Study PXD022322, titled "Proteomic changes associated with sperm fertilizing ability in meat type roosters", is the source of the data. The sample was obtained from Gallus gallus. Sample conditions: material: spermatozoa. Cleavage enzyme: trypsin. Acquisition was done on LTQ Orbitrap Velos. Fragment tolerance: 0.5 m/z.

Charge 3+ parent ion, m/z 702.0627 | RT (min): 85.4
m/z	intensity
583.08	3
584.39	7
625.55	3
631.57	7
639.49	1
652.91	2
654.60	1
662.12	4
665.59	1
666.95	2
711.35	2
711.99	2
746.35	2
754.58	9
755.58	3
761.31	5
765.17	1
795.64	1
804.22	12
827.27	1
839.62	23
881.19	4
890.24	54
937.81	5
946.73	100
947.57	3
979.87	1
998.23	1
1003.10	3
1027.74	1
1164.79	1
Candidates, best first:
#1 VIITADDVLHSWAVPALGVK, 99%
Calculated mass: 2103.1728 Da
Matched intensity: 85%
Bond coverage: 7 of 19
Peak labels: y18^2+ = 946.73, y17^2+ = 890.24, y16^2+ = 839.62, y15^2+ = 804.22, y8 = 754.58, y6 = 584.39, y18-18^2+ = 937.81, b14^2+ = 761.31, y17-18^2+ = 881.19, y19^2+ = 1003.10, y8 13C = 755.58, b12-18^2+ = 666.95